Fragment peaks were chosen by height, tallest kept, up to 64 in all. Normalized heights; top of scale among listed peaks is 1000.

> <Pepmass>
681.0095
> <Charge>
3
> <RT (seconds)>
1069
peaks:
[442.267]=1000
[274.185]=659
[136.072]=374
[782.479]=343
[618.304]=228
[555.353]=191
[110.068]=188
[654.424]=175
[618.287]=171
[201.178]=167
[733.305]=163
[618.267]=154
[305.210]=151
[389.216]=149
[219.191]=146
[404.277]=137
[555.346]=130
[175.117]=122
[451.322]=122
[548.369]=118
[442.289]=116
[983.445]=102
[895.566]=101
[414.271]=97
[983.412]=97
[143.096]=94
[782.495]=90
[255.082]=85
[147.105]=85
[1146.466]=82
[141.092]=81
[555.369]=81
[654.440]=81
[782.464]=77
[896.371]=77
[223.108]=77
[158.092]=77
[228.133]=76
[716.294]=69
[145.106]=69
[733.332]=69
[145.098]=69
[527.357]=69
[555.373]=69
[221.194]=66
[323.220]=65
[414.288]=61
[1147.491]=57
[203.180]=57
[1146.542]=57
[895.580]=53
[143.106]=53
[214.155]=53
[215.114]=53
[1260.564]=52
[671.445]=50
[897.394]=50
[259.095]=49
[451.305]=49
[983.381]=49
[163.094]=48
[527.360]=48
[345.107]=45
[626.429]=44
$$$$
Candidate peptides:
1) [iTRAQ8plex]-HIVQIYSYN[Deamidated]GGDDVR (prob. 0.99)
Mods: an iTRAQ 8-plex tag on the N-terminus and deamidation on N9
Mass error: -7.5 ppm
Intensity explained: 49%
Bonds covered: 12 of 14
Observed mass: 2040.007 Da
Stretches of unproven order: G10-D12
Peak labels: y1-NH3 158.09 | y1 175.12 | int. VQ 228.13 | y2 274.19 | whole tag 305.21 | y3 389.22 | a1 414.27 | b1 442.27 | a2 527.36 | b2 555.35 | y6 618.29 | a3 626.43 | b3 654.42 | y7-NH3 716.29 | y7 733.31 | b4 782.48 | b5 895.57 | y8 896.37 | y9 983.41 | y10 1146.47

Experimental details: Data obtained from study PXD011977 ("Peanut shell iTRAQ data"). Sample species: Arachis hypogaea. The sample: run type: fraction series; material: shell; extract: high-pH reversed-phase peptide fraction; itraq channels: mixed treatment conditions. Digestion was done with trypsin. Measurements were performed with TripleTOF 5600 as the instrument.